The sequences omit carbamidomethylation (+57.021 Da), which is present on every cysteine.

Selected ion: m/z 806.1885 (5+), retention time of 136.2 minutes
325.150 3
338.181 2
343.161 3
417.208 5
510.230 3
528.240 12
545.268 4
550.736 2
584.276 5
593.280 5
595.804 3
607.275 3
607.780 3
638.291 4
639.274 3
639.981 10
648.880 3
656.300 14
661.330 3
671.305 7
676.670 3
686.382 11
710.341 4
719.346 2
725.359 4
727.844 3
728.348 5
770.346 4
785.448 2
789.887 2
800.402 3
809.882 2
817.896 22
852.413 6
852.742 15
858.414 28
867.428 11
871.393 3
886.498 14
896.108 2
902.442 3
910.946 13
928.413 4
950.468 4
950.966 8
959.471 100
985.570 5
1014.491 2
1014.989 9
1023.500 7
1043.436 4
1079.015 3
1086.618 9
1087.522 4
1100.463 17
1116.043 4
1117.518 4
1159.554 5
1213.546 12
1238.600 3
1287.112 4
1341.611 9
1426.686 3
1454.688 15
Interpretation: VTHPGYDTGN[Deamidated]GIQLPGTSGQQPSVGQQMIFEEHGFRR (high)
Theoretical neutral mass: 4025.9079 Da
Precursor error: -0.4 ppm
Share of listed intensity explained: 73%
Bonds covered: 21 of 36
Protein: Fibronectin (FN1, P02751)
Species: Homo sapiens
Precursor neutral mass: 4025.906 Da
Marked peaks: y9++ at 595.804, y10++ at 661.330, y11++ at 725.359, y13++ at 817.896, y14++ at 867.428, y15++ at 910.946, y16++ at 959.471, y16+++ at 639.981, y17++ at 1023.500, y18++ at 1087.522, y19++ at 1116.043, y20++ at 1159.554, y22++ at 1238.600, y23++ at 1287.112, y23+++ at 858.414, y24+++ at 896.108, b3+ at 338.181, b7+ at 770.346, b8+ at 871.393, b9+ at 928.413, b10+ at 1043.436, b11+ at 1100.463, b11++ at 550.736, b12+ at 1213.546, b12++ at 607.275, b13+ at 1341.611, b13++ at 671.305, b14+ at 1454.688, b14++ at 727.844, y16-H2O++ at 950.468, y16-NH3++ at 950.966, y17-H2O++ at 1014.491, y17-NH3++ at 1014.989, y18-NH3++ at 1079.015, a14+ at 1426.686, GN[Deamidated]GI internal at 343.161, PGTSGQ internal at 528.240, b12++ isotope at 607.780, b14++ isotope at 728.348

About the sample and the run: This one is from Homo sapiens. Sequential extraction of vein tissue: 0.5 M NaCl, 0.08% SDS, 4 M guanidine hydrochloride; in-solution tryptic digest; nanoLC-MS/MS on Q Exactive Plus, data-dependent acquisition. Experimental condition: material: saphenous vein tissue; clinical group: varicose vein; extract: 4 M guanidine hydrochloride extract. Note that fragmentation was by HCD.